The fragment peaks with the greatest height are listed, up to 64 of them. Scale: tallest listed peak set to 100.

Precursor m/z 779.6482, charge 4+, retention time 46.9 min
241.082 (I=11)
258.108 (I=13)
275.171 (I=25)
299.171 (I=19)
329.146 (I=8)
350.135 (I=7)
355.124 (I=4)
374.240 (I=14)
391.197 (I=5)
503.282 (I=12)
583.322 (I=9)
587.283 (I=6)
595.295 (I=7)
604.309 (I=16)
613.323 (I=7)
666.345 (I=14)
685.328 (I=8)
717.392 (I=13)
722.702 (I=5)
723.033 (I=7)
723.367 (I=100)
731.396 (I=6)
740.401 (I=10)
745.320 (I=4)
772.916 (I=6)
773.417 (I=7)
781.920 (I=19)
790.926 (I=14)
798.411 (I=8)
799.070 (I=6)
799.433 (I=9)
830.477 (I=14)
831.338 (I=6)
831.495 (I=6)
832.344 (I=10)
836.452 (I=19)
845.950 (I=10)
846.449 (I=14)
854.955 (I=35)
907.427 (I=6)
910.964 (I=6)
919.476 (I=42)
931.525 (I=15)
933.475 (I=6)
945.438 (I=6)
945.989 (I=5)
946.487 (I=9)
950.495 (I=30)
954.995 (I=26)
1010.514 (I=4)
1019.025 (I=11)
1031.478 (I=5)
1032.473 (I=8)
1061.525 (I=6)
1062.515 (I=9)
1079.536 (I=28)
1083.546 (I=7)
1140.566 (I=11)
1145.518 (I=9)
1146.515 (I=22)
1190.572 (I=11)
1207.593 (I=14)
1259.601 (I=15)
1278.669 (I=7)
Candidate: KFDNVLLTPHIGGSTQEAQENIGYEVAGK, 0.99
Theoretical neutral mass: 3114.5622 Da | Bond coverage: 19 of 28 | From protein: D-3-phosphoglycerate dehydrogenase (serA, A0A6L9JLX6) | Position in protein: 283-311 | Order not shown by the fragments: K1-D3, N4-V5, P9-H10, I11-S14, A27-K29
Ion assignments:
258.108: QE internal
275.171: y3
329.146: DNV internal
350.135: GYE internal
374.240: y4
391.197: b3
503.282: y5
583.322: b10++
587.283: b5-NH3
595.295: y11-H2O++
604.309: b5
613.323: b17+++
666.345: y6
717.392: b6
722.702: b20+++
723.033: b20+++ M+1
723.367: y7
731.396: b14-H2O++
740.401: b14++
781.920: b15-H2O++
790.926: b15++
798.411: b22+++
830.477: b7
836.452: y8
845.950: b16-H2O++
846.449: b16-NH3++
854.955: b16++
910.964: b17-NH3++
919.476: b17++
931.525: b8
933.475: y9-NH3
945.989: b18-H2O++
946.487: b18-NH3++
950.495: y9
954.995: b18++
1010.514: b19-NH3++
1019.025: b19++
1061.525: y10-H2O
1062.515: y10-NH3
1079.536: y10
1083.546: b20++
1140.566: b21++
1190.572: y11-NH3
1207.593: y11

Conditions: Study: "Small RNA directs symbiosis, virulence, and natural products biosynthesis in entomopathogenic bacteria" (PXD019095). The sample was prepared from Photorhabdus laumondii. Proteins were cut into peptides with trypsin. The experiment used Q Exactive as its mass spectrometer.